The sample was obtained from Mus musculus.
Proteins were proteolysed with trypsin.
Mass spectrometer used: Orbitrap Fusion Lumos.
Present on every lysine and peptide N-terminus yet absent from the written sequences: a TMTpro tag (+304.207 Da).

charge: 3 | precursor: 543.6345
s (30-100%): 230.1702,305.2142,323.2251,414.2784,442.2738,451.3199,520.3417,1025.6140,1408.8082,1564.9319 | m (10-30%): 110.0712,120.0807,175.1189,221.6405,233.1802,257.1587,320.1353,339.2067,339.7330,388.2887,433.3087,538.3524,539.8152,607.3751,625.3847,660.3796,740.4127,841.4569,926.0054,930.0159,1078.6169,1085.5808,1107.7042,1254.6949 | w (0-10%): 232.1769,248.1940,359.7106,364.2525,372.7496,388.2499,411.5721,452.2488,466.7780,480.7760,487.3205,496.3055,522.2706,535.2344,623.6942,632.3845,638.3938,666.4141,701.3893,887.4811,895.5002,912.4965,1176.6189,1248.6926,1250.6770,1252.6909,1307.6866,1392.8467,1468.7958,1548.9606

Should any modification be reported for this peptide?
No.

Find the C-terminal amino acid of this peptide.
Lysine [K].

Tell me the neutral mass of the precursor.
Taking the proton mass 1.00728 off the m/z and then multiplying by 3 gives 1627.882 Da.

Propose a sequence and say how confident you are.
HAFQTDSSK 0.99

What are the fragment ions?
110.0712 = imm H | 120.0807 = imm F | 221.6405 = b1(2+) | 257.1587 = b2(2+) | 305.2142 = whole tag | 414.2784 = a1 | 433.3087 = y1-H2O | 442.2738 = b1 | 451.3199 = y1 | 520.3417 = y2-H2O | 538.3524 = y2 | 607.3751 = y3-H2O | 625.3847 = y3 | 632.3845 = a3 | 660.3796 = b3 | 740.4127 = y4 | 841.4569 = y5

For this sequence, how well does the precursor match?
The computed m/z is 543.6344; the error is therefore +0.1 ppm.

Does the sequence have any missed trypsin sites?
None.